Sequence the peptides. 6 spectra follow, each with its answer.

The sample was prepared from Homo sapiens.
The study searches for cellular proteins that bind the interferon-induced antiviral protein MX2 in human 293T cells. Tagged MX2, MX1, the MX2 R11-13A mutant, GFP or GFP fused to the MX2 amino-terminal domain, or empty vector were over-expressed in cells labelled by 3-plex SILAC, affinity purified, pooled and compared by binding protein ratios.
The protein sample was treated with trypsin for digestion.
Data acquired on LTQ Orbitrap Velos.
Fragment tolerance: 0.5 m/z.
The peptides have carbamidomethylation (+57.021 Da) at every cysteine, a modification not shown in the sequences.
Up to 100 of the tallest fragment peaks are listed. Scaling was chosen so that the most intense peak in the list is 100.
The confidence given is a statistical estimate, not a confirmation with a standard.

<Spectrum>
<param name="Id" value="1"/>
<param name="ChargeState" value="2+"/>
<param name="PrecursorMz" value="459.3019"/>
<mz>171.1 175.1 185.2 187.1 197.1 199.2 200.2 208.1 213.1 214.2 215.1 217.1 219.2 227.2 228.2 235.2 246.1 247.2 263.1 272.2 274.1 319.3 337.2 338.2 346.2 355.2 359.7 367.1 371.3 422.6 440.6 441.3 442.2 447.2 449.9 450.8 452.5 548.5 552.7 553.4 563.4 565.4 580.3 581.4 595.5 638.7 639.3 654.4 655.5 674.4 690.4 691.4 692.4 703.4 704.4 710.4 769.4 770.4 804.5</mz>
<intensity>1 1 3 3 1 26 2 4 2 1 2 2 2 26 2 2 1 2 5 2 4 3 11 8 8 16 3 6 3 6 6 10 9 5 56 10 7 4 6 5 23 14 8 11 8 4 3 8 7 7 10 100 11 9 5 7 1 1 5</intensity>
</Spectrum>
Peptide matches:
1. IIQLIEGK(+4.03) 0.99
Matched intensity: 59%; Protein match: 3'(2'),5'-bisphosphate nucleotidase 1 (BPNT1, O95861); Order not shown by the fragments: G7-K8
Fragment assignments: 208.1 y2, 563.4 y5, 691.4 y6, 346.2 y6(2+), 804.5 y7, 227.2 b2, 355.2 b3, 581.4 b5, 710.4 b6, 319.3 y3-H2O, 674.4 y6-NH3, 199.2 a2, 337.2 y3 or b3-H2O, 449.9 precursor-H2O(2+)

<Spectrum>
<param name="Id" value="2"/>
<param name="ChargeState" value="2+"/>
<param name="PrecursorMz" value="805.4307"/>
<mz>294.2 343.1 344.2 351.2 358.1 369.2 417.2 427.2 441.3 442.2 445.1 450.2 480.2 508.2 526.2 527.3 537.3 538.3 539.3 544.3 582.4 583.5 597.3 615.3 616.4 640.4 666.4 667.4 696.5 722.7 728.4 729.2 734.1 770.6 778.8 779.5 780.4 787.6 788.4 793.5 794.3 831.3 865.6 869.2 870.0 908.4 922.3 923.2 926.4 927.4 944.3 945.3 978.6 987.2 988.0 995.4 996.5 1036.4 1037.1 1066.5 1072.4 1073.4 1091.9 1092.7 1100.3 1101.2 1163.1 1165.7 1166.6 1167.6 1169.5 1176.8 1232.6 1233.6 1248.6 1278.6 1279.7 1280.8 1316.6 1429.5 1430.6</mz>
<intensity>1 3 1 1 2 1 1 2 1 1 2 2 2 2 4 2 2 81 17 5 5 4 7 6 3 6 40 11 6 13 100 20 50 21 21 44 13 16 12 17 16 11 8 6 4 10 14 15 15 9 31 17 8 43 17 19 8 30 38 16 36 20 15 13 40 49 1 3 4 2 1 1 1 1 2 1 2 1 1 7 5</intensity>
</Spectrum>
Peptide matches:
1. SVEEVASEIQPFLR(+6.02) 0.99
Matched intensity: 41%; Protein match: Desmoplakin (DSP, P15924); Order not shown by the fragments: S1-E4, P11-F12
Fragment assignments: 294.2 y2, 538.3 y4, 666.4 y5, 779.5 y6, 908.4 y7, 995.4 y8, 1066.5 y9, 1165.7 y10, 445.1 b4, 544.3 b5, 615.3 b6, 831.3 b8, 944.3 b9, 1072.4 b10, 1429.5 b13, 526.2 b5-H2O, 597.3 b6-H2O, 926.4 b9-H2O, 527.3 b5-H2O iso1, 539.3 y4 iso1, 616.4 b6 iso1, 667.4 y5 iso1, 780.4 y6 iso1, 927.4 b9-H2O iso1, 945.3 b9 iso1, 996.5 y8 iso1, 1073.4 b10 iso1, 1430.6 b13 iso1

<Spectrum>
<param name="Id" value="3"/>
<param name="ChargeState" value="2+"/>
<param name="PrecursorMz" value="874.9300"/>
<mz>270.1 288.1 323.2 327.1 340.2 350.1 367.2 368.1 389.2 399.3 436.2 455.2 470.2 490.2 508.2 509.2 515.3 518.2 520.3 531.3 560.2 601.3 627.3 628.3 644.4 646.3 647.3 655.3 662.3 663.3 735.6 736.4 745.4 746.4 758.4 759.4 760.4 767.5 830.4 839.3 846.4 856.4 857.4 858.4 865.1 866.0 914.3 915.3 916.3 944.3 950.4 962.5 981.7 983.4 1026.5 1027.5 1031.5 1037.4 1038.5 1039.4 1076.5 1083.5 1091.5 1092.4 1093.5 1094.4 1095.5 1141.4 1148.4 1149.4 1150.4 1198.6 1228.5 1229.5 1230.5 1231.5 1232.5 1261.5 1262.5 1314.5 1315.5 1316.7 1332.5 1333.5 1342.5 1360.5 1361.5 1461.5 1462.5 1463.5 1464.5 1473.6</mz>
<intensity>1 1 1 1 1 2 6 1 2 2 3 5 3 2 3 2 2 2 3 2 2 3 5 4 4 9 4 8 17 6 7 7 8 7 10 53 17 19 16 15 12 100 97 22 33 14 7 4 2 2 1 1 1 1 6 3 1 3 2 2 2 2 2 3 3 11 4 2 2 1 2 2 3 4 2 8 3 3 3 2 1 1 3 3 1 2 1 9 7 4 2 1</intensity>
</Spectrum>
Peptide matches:
1. FLQEHGSDSFLAEHK(+4.03) 0.90
Matched intensity: 15%; Protein match: Peptidyl-prolyl cis-trans isomerase FKBP3 (FKBP3, Q00688); Order not shown by the fragments: F1-Q3, S7-D8, S9-F10, H14-K15
Fragment assignments: 288.1 y2, 601.3 y5, 1037.4 y9, 1094.4 y10, 1231.5 y11, 1360.5 y12, 389.2 b3, 518.2 b4, 655.3 b5, 914.3 b8, 1148.4 b10, 1261.5 b11, 1332.5 b12, 1461.5 b13, 470.2 y4-H2O, 1076.5 y10-H2O, 490.2 a4, 627.3 a5, 915.3 b8 iso1, 1038.5 y9 iso1, 1095.5 y10 iso1, 1149.4 b10 iso1, 1232.5 y11 iso1, 1262.5 b11 iso1, 1333.5 b12 iso1, 1361.5 y12 iso1, 1462.5 b13 iso1

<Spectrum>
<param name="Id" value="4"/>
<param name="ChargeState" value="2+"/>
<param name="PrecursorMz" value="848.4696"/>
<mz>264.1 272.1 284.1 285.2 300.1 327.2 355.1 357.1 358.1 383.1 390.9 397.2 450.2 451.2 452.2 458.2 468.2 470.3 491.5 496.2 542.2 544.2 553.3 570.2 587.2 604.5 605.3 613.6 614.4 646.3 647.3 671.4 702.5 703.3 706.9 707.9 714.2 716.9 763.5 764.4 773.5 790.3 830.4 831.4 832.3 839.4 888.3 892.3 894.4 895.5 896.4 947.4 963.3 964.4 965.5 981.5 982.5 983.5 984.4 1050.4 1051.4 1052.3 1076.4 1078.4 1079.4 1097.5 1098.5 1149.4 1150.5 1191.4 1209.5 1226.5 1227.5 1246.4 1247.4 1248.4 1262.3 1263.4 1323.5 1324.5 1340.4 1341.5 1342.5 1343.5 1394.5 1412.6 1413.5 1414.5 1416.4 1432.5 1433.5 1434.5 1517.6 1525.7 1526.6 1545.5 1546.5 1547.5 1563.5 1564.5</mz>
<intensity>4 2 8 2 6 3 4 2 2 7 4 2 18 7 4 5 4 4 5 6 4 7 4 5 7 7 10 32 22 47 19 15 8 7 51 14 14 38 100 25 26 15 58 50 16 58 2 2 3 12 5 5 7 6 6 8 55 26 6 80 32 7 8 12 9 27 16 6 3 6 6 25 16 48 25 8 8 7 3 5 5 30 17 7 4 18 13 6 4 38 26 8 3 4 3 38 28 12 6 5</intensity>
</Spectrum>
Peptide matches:
1. GILADEDSSR(+6.02)PVWLK(+4.03) 0.99
Matched intensity: 69%; Protein match: Fatty acid synthase (FASN, P49327); Order not shown by the fragments: G1-I2, P11-V12
Fragment assignments: 264.1 y2, 450.2 y3, 646.3 y5, 895.5 y7, 982.5 y8, 1097.5 y9, 1226.5 y10, 613.6 y10(2+), 1341.5 y11, 671.4 y11(2+), 1412.6 y12, 706.9 y12(2+), 1525.7 y13, 763.5 y13(2+), 284.1 b3, 355.1 b4, 714.2 b7, 888.3 b9, 1050.4 b10, 1246.4 b12, 1432.5 b13, 716.9 b13(2+), 1545.5 b14, 773.5 b14(2+), 790.3 y6-H2O, 1209.5 y10-NH3, 1323.5 y11-H2O, 1324.5 y11-NH3, 1394.5 y12-H2O, 839.4 precursor-H2O(2+), 451.2 y3 iso1, 647.3 y5 iso1, 896.4 y7 iso1, 983.5 y8 iso1, 1051.4 b10 iso1, 1098.5 y9 iso1, 1227.5 y10 iso1, 1247.4 b12 iso1, 1342.5 y11 iso1, 1413.5 y12 iso1, 1433.5 b13 iso1, 1526.6 y13 iso1, 1546.5 b14 iso1

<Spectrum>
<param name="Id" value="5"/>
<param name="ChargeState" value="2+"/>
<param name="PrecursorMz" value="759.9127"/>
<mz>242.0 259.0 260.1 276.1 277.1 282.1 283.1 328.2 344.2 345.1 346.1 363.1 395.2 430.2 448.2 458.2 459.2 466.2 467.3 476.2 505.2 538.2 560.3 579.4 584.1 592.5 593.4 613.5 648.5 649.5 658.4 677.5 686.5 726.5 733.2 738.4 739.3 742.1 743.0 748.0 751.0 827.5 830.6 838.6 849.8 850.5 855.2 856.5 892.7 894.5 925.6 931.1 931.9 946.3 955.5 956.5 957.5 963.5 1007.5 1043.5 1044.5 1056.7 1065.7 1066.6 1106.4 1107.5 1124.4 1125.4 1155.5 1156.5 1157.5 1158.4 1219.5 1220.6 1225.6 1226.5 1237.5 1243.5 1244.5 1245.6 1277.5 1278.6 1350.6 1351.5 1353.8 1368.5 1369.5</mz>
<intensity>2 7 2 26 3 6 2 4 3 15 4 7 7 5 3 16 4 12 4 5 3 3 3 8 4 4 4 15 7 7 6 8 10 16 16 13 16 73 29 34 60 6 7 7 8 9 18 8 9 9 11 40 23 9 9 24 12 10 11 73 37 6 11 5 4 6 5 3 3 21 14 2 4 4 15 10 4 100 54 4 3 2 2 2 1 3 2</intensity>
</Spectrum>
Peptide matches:
1. FQSISTEFLALMK(+4.03) 0.99
Matched intensity: 54%; Protein match: Cytoplasmic dynein 1 heavy chain 1 (DYNC1H1, Q14204); Order not shown by the fragments: T6-E7
Fragment assignments: 282.1 y2, 395.2 y3, 466.2 y4, 579.4 y5, 726.5 y6, 956.5 y8, 1043.5 y9, 1156.5 y10, 1243.5 y11, 686.5 y12(2+), 276.1 b2, 363.1 b3, 476.2 b4, 1124.4 b10, 1237.5 b11, 1368.5 b12, 1225.6 y11-H2O, 613.5 y11-H2O(2+), 677.5 y12-H2O(2+), 259.0 b2-NH3, 345.1 b3-H2O, 458.2 b4-H2O, 1106.4 b10-H2O, 1107.5 b10-NH3, 1219.5 b11-H2O, 1350.6 b12-H2O, 751.0 precursor-H2O(2+), 467.3 y4 iso1, 957.5 y8 iso1, 1044.5 y9 iso1, 1125.4 b10 iso1, 1157.5 y10 iso1, 1244.5 y11 iso1, 1369.5 b12 iso1

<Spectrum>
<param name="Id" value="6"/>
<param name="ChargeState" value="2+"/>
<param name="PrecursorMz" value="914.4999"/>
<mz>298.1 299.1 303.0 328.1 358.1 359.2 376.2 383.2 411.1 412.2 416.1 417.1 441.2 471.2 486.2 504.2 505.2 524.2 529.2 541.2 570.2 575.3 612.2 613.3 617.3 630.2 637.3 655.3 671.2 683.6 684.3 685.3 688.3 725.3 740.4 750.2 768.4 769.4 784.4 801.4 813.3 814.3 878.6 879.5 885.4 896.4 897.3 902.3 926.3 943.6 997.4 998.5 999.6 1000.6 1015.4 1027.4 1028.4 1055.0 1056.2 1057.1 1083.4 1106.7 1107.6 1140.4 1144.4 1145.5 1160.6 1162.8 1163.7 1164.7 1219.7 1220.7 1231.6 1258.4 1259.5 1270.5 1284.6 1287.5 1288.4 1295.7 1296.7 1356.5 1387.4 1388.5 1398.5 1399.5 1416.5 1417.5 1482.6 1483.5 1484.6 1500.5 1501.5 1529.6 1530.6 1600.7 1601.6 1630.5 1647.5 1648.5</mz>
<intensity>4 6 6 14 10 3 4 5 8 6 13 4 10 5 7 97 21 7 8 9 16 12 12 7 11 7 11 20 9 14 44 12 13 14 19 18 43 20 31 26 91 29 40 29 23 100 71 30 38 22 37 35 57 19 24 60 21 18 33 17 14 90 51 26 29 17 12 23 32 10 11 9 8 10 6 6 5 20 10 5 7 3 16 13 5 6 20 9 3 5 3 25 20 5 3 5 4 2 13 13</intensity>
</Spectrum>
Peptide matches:
1. NIAIEFLTLENEIFR(+6.02) 0.99
Matched intensity: 37%; Protein match: Structural maintenance of chromosomes protein 4 (SMC4, Q9NTJ3); Order not shown by the fragments: N1-I2, F14-R15
Fragment assignments: 328.1 y2, 441.2 y3, 570.2 y4, 684.3 y5, 813.3 y6, 926.3 y7, 1027.4 y8, 1140.4 y9, 1287.5 y10, 1416.5 y11, 1529.6 y12, 1600.7 y13, 299.1 b3, 541.2 b5, 688.3 b6, 801.4 b7, 902.3 b8, 1015.4 b9, 1144.4 b10, 1258.4 b11, 1387.4 b12, 1270.5 y10-NH3, 524.2 b5-NH3, 671.2 b6-NH3, 885.4 b8-NH3, 997.4 b9-H2O, 1482.6 b13-H2O, 1483.5 b13-NH3, 685.3 y5 iso1, 814.3 y6 iso1, 1028.4 y8 iso1, 1145.5 b10 iso1, 1259.5 b11 iso1, 1288.4 y10 iso1, 1388.5 b12 iso1, 1417.5 y11 iso1, 1484.6 b13-NH3 iso1, 1530.6 y12 iso1, 1601.6 y13 iso1